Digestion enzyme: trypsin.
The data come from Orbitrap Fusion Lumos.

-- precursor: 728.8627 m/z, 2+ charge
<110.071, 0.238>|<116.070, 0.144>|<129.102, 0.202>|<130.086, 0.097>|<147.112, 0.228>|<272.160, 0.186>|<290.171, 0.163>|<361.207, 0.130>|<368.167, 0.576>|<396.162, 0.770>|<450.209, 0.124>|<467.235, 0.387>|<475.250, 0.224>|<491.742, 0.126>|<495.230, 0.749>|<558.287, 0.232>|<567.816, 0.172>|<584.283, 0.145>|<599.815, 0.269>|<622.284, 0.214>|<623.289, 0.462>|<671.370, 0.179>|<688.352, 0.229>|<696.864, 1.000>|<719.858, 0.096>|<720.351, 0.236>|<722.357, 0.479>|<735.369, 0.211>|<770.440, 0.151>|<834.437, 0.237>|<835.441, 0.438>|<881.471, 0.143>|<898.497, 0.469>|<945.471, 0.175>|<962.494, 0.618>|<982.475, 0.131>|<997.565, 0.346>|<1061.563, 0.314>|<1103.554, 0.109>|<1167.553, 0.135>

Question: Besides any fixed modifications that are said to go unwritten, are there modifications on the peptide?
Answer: Yes, the peptide bears oxidation on M9 and methylation on E12.

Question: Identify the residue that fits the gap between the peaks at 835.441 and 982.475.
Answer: A difference of 147.034 is observed; it matches methionine (M) with oxidation, residue mass 147.035.

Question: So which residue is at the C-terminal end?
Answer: Lysine, written K.

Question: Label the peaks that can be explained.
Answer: 147.112 [y1], 290.171 [y2], 361.207 [y3], 475.250 [y4], 622.284 [y5], 735.369 [y6], 834.437 [y7], 962.494 [y8], 1061.563 [y9], 599.815 [y10^2], 396.162 [b4], 495.230 [b5], 623.289 [b6], 722.357 [b7], 835.441 [b8], 982.475 [b9], 491.742 [b9^2], 1167.553 [b11], 584.283 [b11^2], 129.102 [y1-H2O], 130.086 [y1-NH3], 272.160 [y2-H2O], 558.287 [y5-CH4SO], 671.370 [y6-CH4SO], 770.440 [y7-CH4SO], 898.497 [y8-CH4SO], 945.471 [y8-NH3], 997.565 [y9-CH4SO], 567.816 [y10-CH4SO^2], 1103.554 [b11-CH4SO], 368.167 [a4], 467.235 [a5], 696.864 [prec-CH4SO^2], 719.858 [prec-H2O^2], 720.351 [prec-NH3^2], 110.071 [H immonium]

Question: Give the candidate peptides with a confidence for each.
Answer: SGNHVQVIM[Oxidation]NAE[Methyl]K
P(correct): 0.90
Alternative assignments: -